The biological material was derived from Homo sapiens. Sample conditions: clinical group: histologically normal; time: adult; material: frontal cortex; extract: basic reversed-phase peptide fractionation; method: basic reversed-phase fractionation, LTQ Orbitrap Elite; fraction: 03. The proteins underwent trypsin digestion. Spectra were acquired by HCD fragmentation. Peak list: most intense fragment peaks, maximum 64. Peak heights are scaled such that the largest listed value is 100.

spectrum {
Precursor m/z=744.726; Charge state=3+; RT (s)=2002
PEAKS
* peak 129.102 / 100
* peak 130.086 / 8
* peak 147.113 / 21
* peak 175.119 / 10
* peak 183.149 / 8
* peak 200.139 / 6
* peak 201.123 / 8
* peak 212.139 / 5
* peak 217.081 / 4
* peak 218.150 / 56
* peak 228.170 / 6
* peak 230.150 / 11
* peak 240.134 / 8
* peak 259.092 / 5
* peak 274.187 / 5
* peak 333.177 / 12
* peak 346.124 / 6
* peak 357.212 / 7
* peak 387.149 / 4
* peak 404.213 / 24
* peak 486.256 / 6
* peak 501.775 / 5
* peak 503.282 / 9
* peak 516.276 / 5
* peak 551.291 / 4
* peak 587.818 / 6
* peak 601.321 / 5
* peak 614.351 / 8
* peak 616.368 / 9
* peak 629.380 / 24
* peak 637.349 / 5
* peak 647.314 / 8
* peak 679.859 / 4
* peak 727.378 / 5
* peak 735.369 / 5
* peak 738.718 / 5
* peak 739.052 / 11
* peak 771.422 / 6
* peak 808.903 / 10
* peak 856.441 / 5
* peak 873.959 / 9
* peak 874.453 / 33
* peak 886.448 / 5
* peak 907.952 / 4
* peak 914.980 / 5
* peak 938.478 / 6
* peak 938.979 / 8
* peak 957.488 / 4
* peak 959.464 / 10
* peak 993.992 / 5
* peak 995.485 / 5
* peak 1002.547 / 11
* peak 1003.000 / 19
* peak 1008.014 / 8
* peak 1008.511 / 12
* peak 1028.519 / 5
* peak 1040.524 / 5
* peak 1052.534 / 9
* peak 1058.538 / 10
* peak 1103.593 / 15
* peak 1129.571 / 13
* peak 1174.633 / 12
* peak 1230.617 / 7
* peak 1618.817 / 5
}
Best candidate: KVEEKSEEVATKEELVADAK
How sure: 99%
Mods: none
Calculated monoisotopic mass: 2231.1533 Da
Intensity explained: 83%
Backbone bonds with an ion: 16 of 19
Source protein: Neurofilament medium polypeptide (NEFM, P07197)
Protein positions: 587-606
Taxon: Homo sapiens
Order not fixed by the main ion series: S6-E8
Peak annotations:
m/z 129.102: y1-H2O
m/z 130.086: y1-NH3
m/z 147.113: y1
m/z 200.139: y2-H2O
m/z 201.123: y2-NH3
m/z 212.139: int(TK-H2O)
m/z 217.081: int(SE)
m/z 218.150: y2
m/z 228.170: b2
m/z 230.150: int(TK)
m/z 259.092: int(EE)
m/z 333.177: y3
m/z 346.124: int(SEE)
m/z 357.212: b3
m/z 404.213: y4
m/z 486.256: b4
m/z 501.775: y9 2+
m/z 503.282: y5
m/z 587.818: y11 2+
m/z 614.351: b5
m/z 616.368: y6
m/z 637.349: y12 2+
m/z 679.859: b12 2+
m/z 738.718: parent-H2O 3+
m/z 739.052: parent-NH3 3+
m/z 808.903: b14 2+
m/z 856.441: y8-H2O
m/z 873.959: y16 2+
m/z 874.453: y8
m/z 914.980: b16 2+
m/z 938.478: y17 2+
m/z 938.979: y17 2+ M+1
m/z 959.464: b8
m/z 993.992: y18-H2O 2+
m/z 1002.547: y9
m/z 1003.000: y18 2+
m/z 1008.014: b18 2+
m/z 1008.511: b18 2+ M+1
m/z 1040.524: b9-H2O
m/z 1052.534: y19 2+
m/z 1058.538: b9
m/z 1103.593: y10
m/z 1129.571: b10
m/z 1174.633: y11
m/z 1230.617: b11
m/z 1618.817: y15